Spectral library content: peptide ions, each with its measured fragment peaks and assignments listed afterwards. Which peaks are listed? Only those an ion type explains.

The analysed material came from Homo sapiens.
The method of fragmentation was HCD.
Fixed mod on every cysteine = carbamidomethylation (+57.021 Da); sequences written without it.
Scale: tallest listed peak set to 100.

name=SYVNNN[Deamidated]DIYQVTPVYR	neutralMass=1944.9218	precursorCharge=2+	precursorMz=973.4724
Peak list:
136.076	39 = Y immonium
175.119	36 = y1+
200.139	17 = internal-QV-CO
214.118	13 = internal-VN
223.108	100 = a2+
228.134	17 = internal-QV
251.103	79 = b2+
321.154	12 = y2-NH3+
338.183	18 = y2+
517.276	14 = y4-NH3+
534.304	100 = y4+
635.351	75 = y5+
734.420	39 = y6+
862.479	57 = y7+
1025.540	80 = y8+
1138.630	47 = y9+
1253.654	17 = y10+
1254.657	17 = y10+ iso1
1368.680	28 = y11+
1596.776	13 = y13+
//
Conf.: highly likely

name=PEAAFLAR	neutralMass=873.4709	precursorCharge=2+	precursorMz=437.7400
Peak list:
120.082	9 = F immonium
158.093	3 = y1-NH3+
175.120	15 = y1+
199.109	47 = a2+
227.104	34 = b2+
229.130	3 = y2-NH3+
233.166	3 = internal-FL-CO
246.157	5 = y2+
261.160	1 = internal-FL
272.125	1 = internal-EAA
290.151	6 = internal-AAF
298.141	12 = b3+
332.198	2 = internal-AFL
341.184	1 = a4+
342.215	3 = y3-NH3+
359.241	7 = y3+
369.177	3 = b4+
403.235	3 = internal-AAFL
428.743	3 = precursor-H2O++
489.283	2 = y4-NH3+
506.311	17 = y4+
577.348	26 = y5+
631.360	2 = y6-NH3+
648.386	100 = y6+
759.418	8 = y7-H2O+
760.409	3 = y7-NH3+
777.429	73 = y7+
//
Conf.: highly likely